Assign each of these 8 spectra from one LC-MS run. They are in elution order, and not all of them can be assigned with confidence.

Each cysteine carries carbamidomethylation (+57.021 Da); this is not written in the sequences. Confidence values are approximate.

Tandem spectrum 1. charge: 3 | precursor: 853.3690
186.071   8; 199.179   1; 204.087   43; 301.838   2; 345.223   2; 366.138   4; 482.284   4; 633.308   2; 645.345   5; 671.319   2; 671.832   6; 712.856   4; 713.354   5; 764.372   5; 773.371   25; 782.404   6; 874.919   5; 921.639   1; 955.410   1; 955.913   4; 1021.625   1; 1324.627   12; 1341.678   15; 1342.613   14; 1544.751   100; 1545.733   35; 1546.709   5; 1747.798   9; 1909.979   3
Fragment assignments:
| m/z | ion |
|---|---|
| 204.087 | HexNAc |
| 345.223 | y(3) |
| 366.138 | HexHexNAc |
| 482.284 | y(4) |
| 645.345 | y(5) |
| 782.404 | y(6) |
| 1341.678 | Y0 |
| 1544.751 | Y1 |
| 1747.798 | Y2 |
Leading candidate: SN(+1216.42)GTSIHYHGLR
Estimated probability: 0.90

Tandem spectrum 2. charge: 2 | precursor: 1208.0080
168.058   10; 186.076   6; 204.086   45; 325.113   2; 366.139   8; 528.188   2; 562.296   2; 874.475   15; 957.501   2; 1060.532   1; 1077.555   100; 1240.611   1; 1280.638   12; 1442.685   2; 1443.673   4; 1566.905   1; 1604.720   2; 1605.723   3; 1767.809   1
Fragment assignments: none made
Leading candidate: no reliable match

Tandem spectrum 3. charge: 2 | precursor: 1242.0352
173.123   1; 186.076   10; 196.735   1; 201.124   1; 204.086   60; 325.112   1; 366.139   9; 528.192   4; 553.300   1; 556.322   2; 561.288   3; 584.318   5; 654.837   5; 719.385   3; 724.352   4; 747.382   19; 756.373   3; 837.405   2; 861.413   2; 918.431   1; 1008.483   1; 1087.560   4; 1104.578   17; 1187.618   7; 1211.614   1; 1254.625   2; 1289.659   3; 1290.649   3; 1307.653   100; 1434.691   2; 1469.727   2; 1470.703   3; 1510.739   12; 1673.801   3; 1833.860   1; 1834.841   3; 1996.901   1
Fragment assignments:
| m/z | ion |
|---|---|
| 186.076 | HexNAc-H2O |
| 201.124 | b(2) |
| 204.086 | HexNAc |
| 366.139 | HexHexNAc |
| 528.192 | Hex2HexNAc |
| 556.322 | a(5) |
| 584.318 | b(5) |
| 719.385 | a(6) |
| 747.382 | b(6) |
| 1104.578 | Y0 |
| 1307.653 | Y1 |
| 1510.739 | Y2 |
| 1834.841 | Y4 |
| 1996.901 | Y5 |
Leading candidate: SIVFHYPN(+1378.48)K
Estimated probability: 0.90

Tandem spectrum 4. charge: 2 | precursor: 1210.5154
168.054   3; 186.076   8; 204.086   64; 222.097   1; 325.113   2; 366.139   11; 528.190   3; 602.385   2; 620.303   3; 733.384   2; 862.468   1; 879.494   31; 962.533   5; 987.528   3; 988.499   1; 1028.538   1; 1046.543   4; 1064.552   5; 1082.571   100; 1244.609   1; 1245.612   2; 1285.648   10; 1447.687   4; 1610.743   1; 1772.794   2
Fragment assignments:
| m/z | ion |
|---|---|
| 186.076 | HexNAc-H2O |
| 204.086 | HexNAc |
| 366.139 | HexHexNAc |
| 528.190 | Hex2HexNAc |
| 602.385 | y(5) |
| 620.303 | b(5) |
| 733.384 | b(6) |
| 879.494 | Y0 |
| 1082.571 | Y1 |
| 1285.648 | Y2 |
| 1447.687 | Y3 |
Leading candidate: N(+1540.53)YTQLLK
Estimated probability: 0.90

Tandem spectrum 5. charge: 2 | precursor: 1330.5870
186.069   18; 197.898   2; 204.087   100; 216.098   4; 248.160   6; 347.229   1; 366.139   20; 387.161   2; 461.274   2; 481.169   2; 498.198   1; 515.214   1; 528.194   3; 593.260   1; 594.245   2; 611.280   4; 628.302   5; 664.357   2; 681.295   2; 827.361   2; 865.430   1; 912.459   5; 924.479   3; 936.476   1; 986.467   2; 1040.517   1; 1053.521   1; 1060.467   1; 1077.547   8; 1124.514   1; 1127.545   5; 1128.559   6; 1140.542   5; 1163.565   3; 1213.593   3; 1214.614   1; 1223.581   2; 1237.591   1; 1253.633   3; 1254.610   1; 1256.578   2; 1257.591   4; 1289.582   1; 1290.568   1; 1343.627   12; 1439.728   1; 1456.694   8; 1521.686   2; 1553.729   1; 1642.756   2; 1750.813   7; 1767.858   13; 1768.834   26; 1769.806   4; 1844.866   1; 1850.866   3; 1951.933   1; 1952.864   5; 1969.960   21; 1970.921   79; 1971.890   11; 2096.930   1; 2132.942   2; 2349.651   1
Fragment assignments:
| m/z | ion |
|---|---|
| 204.087 | HexNAc |
| 216.098 | b(2) |
| 248.160 | y(2) |
| 347.229 | y(3) |
| 366.139 | HexHexNAc |
| 387.161 | b(4) |
| 461.274 | y(4) |
| 498.198 | b(5)-NH3 |
| 515.214 | b(5) |
| 528.194 | Hex2HexNAc |
| 611.280 | b(6)-NH3 |
| 628.302 | b(6) |
| 827.361 | b(8)-NH3 |
| 924.479 | y(8) |
| 1053.521 | y(9) |
| 1140.542 | y(10) |
| 1253.633 | y(11) |
| 1289.582 | b(12)-H2O |
| 1290.568 | b(12)-NH3 |
| 1767.858 | Y0 |
| 1970.921 | Y1 |
Leading candidate: TNNGQLSESQTFN(+892.32)VTK
Estimated probability: 0.90

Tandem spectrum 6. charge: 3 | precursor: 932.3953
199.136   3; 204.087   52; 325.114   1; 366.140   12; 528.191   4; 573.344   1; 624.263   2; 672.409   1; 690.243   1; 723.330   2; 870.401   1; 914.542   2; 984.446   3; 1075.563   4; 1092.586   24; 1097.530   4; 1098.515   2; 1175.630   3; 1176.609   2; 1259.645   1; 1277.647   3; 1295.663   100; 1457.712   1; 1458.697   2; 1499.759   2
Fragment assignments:
| m/z | ion |
|---|---|
| 204.087 | HexNAc |
| 366.140 | HexHexNAc |
| 528.191 | Hex2HexNAc |
| 573.344 | b(5) |
| 672.409 | b(6) |
| 1092.586 | Y0 |
| 1295.663 | Y1 |
Leading candidate: VVINFVCN(+1702.58)K
Estimated probability: 0.90

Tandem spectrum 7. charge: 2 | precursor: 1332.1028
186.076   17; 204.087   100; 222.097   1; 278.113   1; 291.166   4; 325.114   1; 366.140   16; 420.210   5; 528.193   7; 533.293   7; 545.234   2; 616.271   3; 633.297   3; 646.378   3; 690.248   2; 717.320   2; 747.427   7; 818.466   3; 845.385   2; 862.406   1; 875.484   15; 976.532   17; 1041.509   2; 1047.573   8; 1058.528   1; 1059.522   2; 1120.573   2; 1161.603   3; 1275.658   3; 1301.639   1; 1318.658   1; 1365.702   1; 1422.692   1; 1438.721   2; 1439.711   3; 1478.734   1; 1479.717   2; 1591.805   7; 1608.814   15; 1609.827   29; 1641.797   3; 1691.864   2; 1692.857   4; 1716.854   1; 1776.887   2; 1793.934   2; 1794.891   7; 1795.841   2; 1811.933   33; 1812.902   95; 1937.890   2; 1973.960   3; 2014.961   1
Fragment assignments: none made
Leading candidate: no reliable match

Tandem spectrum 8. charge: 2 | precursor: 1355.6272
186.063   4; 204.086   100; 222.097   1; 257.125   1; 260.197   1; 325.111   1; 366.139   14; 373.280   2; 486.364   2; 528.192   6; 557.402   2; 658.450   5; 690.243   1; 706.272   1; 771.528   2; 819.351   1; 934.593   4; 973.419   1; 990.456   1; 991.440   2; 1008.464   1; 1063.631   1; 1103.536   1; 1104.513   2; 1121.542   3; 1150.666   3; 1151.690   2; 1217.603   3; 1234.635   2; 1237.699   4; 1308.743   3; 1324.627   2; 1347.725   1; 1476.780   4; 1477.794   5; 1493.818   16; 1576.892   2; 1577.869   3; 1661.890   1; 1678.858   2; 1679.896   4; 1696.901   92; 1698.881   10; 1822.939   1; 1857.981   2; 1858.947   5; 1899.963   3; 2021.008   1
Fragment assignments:
| m/z | ion |
|---|---|
| 204.086 | HexNAc |
| 257.125 | b(3) |
| 260.197 | y(2) |
| 366.139 | HexHexNAc |
| 373.280 | y(3) |
| 486.364 | y(4) |
| 528.192 | Hex2HexNAc |
| 557.402 | y(5) |
| 658.450 | y(6) |
| 706.272 | b(7)-NH3 |
| 771.528 | y(7) |
| 819.351 | b(8)-NH3 |
| 934.593 | y(8) |
| 990.456 | b(10)-H2O |
| 991.440 | b(10)-NH3 |
| 1008.464 | b(10) |
| 1063.631 | y(9) |
| 1103.536 | b(11)-H2O |
| 1104.513 | b(11)-NH3 |
| 1121.542 | b(11) |
| 1150.666 | y(10) |
| 1217.603 | b(12)-NH3 |
| 1234.635 | b(12) |
| 1237.699 | y(11) |
| 1308.743 | y(12) |
| 1347.725 | b(13) |
| 1493.818 | Y0 |
| 1696.901 | Y1 |
| 1899.963 | Y2 |
Leading candidate: AN(+1216.42)ASSEYLTALLIK
Estimated probability: 0.90

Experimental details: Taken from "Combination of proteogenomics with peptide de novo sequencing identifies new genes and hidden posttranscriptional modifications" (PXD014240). Sample: Sordaria macrospora. Experimental condition: strain: R19027 (wild type); genotype: wild type; genome: PRJNA391581; material: mycelium; time: 7 days; medium: BMM liquid medium; method: trypsin digestion, pH 8. The digestion used trypsin.